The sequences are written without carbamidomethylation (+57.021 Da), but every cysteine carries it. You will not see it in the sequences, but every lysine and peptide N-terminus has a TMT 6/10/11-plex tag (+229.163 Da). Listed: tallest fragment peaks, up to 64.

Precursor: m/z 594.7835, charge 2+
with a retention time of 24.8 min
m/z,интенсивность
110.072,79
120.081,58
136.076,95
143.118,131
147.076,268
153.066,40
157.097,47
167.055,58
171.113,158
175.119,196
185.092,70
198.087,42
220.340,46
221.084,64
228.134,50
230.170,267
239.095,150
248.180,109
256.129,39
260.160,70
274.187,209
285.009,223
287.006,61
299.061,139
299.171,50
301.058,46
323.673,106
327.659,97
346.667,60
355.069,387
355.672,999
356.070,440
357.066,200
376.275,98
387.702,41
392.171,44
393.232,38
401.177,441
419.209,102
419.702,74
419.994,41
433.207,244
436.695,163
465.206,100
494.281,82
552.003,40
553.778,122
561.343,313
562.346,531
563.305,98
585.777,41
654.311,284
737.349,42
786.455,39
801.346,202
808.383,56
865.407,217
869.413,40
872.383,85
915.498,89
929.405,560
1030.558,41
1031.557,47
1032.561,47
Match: YTCM[Oxidation]AGLGA
Certainty: firm, 99%
Mods: oxidation on M4
Molecular formula: C47[13C]4H82N11[15N]O16S2
Cleavages seen: 7 of 8
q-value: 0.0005
Observed mass: 1187.552 Da
Stretches of unproven order: G8-A9
Explained peaks:
* 929.405 = b_6
* 654.311 = b_3
* 147.076 = y_2
* 230.170 = whole tag
* 865.407 = b_6-CH4SO
* 801.346 = b_4
* 136.076 = imm. Y
* 872.383 = b_5
* 494.281 = b_2
* 260.160 = y_3
* 808.383 = b_5-CH4SO
* 299.171 = y_4-H2O
* 737.349 = b_4-CH4SO
* 585.777 = p-H2O++
* 393.232 = b_1

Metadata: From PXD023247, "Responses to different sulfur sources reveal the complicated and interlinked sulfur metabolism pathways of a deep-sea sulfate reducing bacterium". The origin of the sample is Oceanidesulfovibrio marinus. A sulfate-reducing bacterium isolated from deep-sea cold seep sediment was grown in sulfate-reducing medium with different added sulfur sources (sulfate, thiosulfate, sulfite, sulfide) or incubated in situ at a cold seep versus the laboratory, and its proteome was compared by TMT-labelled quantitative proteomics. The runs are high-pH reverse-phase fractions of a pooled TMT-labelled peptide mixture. Experimental condition: run type: fraction series; strain: CS1; material: cells. The protein sample was treated with trypsin for digestion. Instrument = Q Exactive Plus; fragmentation = HCD.